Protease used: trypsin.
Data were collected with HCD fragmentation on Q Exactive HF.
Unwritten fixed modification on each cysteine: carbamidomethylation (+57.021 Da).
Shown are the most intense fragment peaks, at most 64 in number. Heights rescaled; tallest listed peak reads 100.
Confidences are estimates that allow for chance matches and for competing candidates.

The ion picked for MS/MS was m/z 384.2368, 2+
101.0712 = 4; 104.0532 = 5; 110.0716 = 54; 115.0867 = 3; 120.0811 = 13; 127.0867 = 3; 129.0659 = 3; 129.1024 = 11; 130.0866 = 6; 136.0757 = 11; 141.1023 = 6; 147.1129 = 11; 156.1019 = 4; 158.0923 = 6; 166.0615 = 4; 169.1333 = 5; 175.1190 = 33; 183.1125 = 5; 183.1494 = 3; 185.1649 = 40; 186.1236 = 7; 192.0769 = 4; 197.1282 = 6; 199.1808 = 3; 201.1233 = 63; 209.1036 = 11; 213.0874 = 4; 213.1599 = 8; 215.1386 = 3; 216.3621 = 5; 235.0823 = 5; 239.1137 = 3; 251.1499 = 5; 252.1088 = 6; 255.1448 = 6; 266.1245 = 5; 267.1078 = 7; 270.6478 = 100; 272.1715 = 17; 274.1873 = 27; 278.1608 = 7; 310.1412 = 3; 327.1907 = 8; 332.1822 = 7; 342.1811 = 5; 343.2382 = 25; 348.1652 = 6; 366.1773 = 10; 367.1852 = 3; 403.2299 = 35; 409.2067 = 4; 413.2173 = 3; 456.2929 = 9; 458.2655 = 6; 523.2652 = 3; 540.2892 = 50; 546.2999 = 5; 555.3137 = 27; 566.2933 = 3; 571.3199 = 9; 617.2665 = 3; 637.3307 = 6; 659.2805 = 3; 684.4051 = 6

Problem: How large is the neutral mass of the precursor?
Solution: Take the m/z, subtract 1.00728, multiply what remains by 2, and you get 766.459 Da.

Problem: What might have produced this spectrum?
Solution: LVPDPVK, 0.90

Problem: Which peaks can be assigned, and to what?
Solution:
- y1, 147.1129
- y3, 343.2382
- y4, 458.2655
- y5, 555.3137
- y5²⁺, 278.1608
- b2, 213.1599
- y1-H2O, 129.1024
- y1-NH3, 130.0866
- a2, 185.1649